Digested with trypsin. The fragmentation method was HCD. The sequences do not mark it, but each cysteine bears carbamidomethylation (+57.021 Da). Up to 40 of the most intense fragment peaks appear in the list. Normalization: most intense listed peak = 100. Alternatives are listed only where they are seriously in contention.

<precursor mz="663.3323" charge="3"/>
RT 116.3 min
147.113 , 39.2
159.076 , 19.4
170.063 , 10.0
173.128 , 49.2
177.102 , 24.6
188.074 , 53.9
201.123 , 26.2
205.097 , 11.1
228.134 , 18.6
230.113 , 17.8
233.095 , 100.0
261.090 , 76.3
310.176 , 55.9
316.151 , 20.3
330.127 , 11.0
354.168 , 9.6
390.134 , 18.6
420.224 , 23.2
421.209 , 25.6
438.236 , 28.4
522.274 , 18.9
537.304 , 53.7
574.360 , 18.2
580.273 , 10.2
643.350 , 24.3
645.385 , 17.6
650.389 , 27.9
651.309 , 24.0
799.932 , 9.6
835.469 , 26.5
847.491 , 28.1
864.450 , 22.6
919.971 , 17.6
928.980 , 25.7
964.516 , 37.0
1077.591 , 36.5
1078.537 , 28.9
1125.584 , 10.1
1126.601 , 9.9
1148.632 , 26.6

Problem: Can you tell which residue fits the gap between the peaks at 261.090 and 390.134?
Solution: The gap amounts to 129.044; the matching residue is glutamate (E) at residue mass 129.043.

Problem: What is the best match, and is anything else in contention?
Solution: MEELEAHAIENAIVQYK
How sure: 99%

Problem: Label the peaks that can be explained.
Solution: 147.11 (y1); 310.18 (y2); 438.24 (y3); 537.30 (y4); 650.39 (y5); 835.47 (y7); 964.52 (y8); 1077.59 (y9); 1148.63 (y10); 643.35 (y11++); 799.93 (y14++); 864.45 (y15++); 928.98 (y16++); 261.09 (b2); 390.13 (b3); 420.22 (y3-H2O); 421.21 (y3-NH3); 919.97 (y16-H2O++); 233.10 (a2); 228.13 (int. VQ)

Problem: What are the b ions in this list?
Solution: b2 and b3.